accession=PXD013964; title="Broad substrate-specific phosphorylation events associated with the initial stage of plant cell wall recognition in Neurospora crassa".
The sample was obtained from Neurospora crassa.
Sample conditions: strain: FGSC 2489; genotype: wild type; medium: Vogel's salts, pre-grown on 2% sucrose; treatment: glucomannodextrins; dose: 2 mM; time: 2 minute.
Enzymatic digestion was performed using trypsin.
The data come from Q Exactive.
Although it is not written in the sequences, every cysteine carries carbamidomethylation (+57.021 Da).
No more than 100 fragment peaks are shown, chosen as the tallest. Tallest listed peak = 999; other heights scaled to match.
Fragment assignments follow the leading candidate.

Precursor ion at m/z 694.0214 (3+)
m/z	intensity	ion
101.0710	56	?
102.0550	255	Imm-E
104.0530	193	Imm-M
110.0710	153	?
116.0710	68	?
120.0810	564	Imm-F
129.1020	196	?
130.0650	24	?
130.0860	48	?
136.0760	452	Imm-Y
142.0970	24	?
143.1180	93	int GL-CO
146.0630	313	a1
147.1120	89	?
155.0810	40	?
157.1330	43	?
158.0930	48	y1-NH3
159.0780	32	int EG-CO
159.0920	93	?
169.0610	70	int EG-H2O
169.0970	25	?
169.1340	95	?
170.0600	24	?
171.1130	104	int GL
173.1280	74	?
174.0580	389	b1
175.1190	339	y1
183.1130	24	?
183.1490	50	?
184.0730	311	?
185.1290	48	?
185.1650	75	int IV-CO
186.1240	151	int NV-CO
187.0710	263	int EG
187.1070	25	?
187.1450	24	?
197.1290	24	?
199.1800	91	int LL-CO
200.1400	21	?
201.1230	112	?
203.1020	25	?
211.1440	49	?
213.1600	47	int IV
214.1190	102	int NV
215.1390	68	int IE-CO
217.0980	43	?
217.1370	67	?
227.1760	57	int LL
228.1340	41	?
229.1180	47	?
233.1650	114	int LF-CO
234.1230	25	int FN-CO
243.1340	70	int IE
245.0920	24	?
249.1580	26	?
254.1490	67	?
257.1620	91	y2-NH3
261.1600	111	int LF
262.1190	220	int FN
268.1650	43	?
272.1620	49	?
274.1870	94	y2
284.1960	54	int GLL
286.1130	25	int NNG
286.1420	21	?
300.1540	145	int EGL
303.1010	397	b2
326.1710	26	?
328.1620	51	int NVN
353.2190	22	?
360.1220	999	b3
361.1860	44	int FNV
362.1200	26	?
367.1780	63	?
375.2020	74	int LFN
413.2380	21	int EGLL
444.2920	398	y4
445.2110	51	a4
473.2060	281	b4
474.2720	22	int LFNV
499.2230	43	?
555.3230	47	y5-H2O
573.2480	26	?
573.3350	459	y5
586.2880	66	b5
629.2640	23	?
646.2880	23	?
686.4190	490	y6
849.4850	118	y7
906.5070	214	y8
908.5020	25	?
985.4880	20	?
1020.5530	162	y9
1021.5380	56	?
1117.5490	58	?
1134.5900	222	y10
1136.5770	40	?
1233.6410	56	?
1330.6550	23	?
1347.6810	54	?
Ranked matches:
1) [+42.0106]-MEGLLFNVNNGYIEGIVR (prob. 0.99)
Theoretical neutral mass: 2079.0459 Da; Error: -1.7 ppm; From protein: V-type proton ATPase subunit d (vma-6, P53659); Location: 1-18; Species: Neurospora crassa; Order taken from the database: F6-V8, G15-I16